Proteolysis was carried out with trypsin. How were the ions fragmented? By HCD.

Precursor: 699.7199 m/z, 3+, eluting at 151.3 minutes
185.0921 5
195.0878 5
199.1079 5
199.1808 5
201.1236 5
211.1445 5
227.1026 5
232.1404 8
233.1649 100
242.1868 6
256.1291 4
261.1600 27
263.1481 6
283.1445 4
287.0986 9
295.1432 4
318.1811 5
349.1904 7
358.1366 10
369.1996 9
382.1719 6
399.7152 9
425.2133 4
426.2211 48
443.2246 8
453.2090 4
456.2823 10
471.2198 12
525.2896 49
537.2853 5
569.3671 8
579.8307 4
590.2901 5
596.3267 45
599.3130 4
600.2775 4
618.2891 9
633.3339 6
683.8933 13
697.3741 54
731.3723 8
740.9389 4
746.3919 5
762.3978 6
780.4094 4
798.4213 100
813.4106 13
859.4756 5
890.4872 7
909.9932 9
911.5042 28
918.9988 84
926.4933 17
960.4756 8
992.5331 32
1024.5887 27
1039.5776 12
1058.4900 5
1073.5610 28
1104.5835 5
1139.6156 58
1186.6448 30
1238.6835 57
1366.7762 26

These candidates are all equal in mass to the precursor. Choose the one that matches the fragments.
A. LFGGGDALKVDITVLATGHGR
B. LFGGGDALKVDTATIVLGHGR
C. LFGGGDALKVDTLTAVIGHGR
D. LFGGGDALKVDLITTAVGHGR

Answer: D
Number of matched b and y ions: 20 for A, 18 for B, 18 for C and 26 for D.

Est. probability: 99%
Fragment matches: 195.0878 internal GH, 232.1404 y2, 233.1649 a2, 242.1868 internal LK, 261.1600 b2, 263.1481 y5 2+, 287.0986 internal GGGD, 318.1811 b3, 349.1904 y7 2+, 369.1996 y3, 399.7152 y8 2+, 426.2211 y4, 456.2823 internal LKVD, 525.2896 y5, 537.2853 b11 2+, 590.2901 a7, 596.3267 y6, 600.2775 b7-H2O, 618.2891 b7, 683.8933 y13 2+, 697.3741 y7, 731.3723 b8, 780.4094 y8-H2O, 798.4213 y8, 890.4872 y18 2+, 909.9932 y19-H2O 2+, 911.5042 y9, 918.9988 y19 2+, 992.5331 y20 2+, 1024.5887 y10, 1073.5610 b11, 1139.6156 y11, 1186.6448 b12, 1238.6835 y12, 1366.7762 y13